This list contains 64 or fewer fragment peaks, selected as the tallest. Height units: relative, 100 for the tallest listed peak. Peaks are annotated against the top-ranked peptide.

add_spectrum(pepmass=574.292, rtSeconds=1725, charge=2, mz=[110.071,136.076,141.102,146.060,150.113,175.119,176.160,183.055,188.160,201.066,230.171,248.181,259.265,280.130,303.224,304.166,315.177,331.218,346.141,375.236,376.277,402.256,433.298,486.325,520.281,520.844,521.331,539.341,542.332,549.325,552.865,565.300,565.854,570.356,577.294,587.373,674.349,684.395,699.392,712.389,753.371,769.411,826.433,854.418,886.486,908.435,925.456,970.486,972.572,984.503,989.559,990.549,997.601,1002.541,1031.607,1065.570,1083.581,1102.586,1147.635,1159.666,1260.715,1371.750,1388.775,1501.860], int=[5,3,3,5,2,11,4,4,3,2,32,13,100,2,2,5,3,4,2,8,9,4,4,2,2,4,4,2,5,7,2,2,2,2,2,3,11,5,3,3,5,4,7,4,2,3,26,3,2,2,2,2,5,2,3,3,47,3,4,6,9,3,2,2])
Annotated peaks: 175.119 (y1), 331.218 (b1), 402.256 (b2), 549.325 (b3), 712.389 (b4), 769.411 (b5), 826.433 (b6), 315.177 (y3-CH4SO), 753.371 (y7-CH4SO), 303.224 (a1), 521.331 (a3), 684.395 (a4), 136.076 (imm(Y)), 230.171 (intact tag)
Matches:
1. [+229.1629]-TAFYGGM[+15.9949]R (confidence 0.90)
Mods: a TMT 6/10/11-plex tag on the N-terminus and oxidation on M7; Explained intensity: 21%; Backbone bonds with an ion: 7 of 7; Protein match: Ferredoxin--NADP reductase 2 (yumC, O05268); Location: 22-29; Organism: Bacillus subtilis; Neutral mass: 1146.569 Da; Termini: one end was not made by the enzyme; Stretches of unproven order: none

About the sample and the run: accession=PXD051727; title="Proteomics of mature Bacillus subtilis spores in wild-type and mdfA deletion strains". Biological source: Bacillus subtilis PY79. Recorded for this sample: strain: PY79; material: mature spores; extract: high pH reversed-phase peptide fraction; fraction: 4. The protease here was trypsin. Instrument: Orbitrap Fusion.